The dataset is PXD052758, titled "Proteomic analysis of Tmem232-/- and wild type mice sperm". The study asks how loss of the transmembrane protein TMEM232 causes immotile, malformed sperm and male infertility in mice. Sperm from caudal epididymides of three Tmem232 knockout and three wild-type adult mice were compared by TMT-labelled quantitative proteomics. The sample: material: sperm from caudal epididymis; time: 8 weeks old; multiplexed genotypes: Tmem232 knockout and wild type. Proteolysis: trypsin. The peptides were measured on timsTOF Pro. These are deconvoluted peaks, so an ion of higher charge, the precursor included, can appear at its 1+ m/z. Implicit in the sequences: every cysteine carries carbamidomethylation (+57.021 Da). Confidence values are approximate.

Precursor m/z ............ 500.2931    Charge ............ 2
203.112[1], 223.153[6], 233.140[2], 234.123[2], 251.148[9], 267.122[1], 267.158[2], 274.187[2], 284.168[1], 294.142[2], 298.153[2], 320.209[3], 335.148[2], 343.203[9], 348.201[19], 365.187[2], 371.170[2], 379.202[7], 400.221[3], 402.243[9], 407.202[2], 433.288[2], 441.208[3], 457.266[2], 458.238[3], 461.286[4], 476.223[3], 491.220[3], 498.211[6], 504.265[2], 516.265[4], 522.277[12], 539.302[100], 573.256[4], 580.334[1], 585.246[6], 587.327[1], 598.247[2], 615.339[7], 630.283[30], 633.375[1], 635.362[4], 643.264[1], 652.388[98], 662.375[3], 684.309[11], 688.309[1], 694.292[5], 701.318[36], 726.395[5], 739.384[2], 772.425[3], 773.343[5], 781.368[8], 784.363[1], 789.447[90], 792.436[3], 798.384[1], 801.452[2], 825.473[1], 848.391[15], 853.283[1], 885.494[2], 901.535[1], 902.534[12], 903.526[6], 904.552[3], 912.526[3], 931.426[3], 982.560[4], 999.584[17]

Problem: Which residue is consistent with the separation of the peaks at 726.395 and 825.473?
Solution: A gap of 99.078 fits valine (V), residue mass 99.068.

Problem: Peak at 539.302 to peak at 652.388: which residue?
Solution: The gap is 113.086, which matches leucine or isoleucine (L/I), residue mass 113.084.

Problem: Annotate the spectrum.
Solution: 274.19 -> y2, 402.24 -> y3, 539.30 -> y4, 652.39 -> y5, 789.45 -> y6, 902.53 -> y7, 348.20 -> b3, 461.29 -> b4, 726.40 -> b6, 825.47 -> b7, 522.28 -> y4-NH3, 635.36 -> y5-NH3, 772.43 -> y6-NH3, 885.49 -> y7-NH3, 580.33 -> b5-H2O, 320.21 -> a3, 433.29 -> a4, 999.58 -> p, 223.15 -> int. LH-CO, 251.15 -> int. LH, 516.27 -> int. HIHQ

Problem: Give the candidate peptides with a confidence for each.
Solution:
1) PLHIHQVR (99%)

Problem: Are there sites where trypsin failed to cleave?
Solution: There are none.